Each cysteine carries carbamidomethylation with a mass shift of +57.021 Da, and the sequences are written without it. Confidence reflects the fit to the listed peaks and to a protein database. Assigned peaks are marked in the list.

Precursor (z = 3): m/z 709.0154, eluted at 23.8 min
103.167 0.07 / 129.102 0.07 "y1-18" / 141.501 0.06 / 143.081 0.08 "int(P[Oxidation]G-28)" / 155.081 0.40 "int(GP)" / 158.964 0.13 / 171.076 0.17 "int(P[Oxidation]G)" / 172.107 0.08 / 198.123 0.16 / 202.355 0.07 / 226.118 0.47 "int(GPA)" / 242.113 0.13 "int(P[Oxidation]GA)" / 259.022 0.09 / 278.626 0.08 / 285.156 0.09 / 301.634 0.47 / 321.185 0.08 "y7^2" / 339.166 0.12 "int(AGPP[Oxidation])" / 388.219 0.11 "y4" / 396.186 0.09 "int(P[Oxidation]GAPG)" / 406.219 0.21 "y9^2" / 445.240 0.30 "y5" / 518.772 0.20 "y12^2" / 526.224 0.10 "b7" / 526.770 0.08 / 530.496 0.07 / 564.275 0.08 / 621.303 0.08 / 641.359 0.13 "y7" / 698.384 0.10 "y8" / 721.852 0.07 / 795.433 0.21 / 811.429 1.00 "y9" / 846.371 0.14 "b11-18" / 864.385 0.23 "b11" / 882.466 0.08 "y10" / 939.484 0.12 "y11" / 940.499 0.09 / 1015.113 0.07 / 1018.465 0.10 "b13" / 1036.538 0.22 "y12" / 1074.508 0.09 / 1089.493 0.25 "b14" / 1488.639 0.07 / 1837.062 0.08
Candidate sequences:
- GEGGPAGPP[Oxidation]GAPGAPGAP[Oxidation]GPVGP[Oxidation]AGK | 0.35

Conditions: Biological source: Xenopus laevis. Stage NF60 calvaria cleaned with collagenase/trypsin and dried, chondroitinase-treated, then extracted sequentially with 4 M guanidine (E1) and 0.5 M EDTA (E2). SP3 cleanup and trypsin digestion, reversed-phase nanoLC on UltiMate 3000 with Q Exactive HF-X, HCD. Experimental condition: material: calvaria bone (frontoparietal); time: stage NF60 (metamorphic tadpole). Digest: trypsin. Instrument used: Q Exactive HF-X. Fragmentation used: HCD.